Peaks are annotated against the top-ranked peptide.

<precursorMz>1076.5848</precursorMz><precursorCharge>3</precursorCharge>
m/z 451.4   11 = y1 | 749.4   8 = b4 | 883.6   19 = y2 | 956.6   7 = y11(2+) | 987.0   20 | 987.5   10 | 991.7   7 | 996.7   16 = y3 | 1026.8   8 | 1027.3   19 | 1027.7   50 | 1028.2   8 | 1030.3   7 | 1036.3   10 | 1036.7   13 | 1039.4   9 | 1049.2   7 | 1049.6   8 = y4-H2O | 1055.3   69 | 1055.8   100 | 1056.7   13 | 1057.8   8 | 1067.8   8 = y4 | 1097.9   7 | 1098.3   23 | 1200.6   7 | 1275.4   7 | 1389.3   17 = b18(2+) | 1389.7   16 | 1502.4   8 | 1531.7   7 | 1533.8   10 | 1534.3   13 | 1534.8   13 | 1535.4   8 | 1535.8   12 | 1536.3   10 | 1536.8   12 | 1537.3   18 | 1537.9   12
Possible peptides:
1) (tmtpro)-SDLEM(ox)QYETLQEELMALK(tmtpro)K(tmtpro): fairly confident
Mods: a TMTpro tag on the N-terminus, oxidation on M5, a TMTpro tag on K18 and a TMTpro tag on K19; Monoisotopic mass: 3226.7287 Da; Error: +1.2 ppm; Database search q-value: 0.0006

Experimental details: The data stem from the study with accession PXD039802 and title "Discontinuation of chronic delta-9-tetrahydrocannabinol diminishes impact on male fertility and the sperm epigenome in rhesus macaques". Taxon: Macaca mulatta. Sample conditions: run type: fraction series; material: seminal fluid; mixed conditions: pre-THC, moderate THC, heavy THC and post-discontinuation samples plus pooled reference. Digestion protease: trypsin. Instrument: Orbitrap Fusion. Fragment m/z values are accurate only to about 0.5.